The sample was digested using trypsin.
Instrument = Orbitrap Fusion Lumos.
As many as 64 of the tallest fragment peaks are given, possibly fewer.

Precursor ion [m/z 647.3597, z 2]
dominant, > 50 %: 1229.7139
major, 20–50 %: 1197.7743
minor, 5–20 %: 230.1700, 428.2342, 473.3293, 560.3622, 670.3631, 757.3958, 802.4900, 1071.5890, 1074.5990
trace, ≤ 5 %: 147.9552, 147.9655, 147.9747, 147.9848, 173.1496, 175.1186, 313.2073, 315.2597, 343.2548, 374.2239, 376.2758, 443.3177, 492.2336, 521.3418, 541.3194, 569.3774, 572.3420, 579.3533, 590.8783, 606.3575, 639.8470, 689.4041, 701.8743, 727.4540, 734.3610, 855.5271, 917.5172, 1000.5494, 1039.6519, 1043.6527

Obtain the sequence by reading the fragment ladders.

Given a precursor m/z of 647.3597 and a charge of 2+, the neutral mass equals 1292.705 Da.

Series: y; read from: C-terminus; start: water plus a proton (19.018):
y1 376.2758: +357.2580 = K(+229.16)
y2 473.3293: +97.0535 = P
y3 560.3622: +87.0329 = S
y4 689.4041: +129.0419 = E
y5 802.4900: +113.0859 = L/I
y6 917.5172: +115.0272 = D
Delta mass, final y ion to intact peptide (MH+): 376.19 = M(+15.99) with the terminal +229.16

b ions in order from the N-terminus, measured from a proton (1.007):
b2 492.2336: +491.2263 = tentatively D + M(+15.99), or M + M, after taking off the terminal +229.16, order unknown
b4 734.3610: +242.1274 = tentatively E + L/I, order unknown
MH+ - H2O - last b ion: 541.34 = a gap of unknown composition

The peptide (tmt)-M(ox)DIESPK(tmt) is the match, with a theoretical mass of 1292.705 Da. The ladders do not distinguish L from I.

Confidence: very high, 99%
Ion assignments: 230.1700 (cleaved tag), 376.2758 (y1), 428.2342 (b2-64), 473.3293 (y2), 492.2336 (b2), 541.3194 (b3-64), 560.3622 (y3), 670.3631 (b4-64), 689.4041 (y4), 734.3610 (b4), 757.3958 (b5-64), 802.4900 (y5), 917.5172 (y6)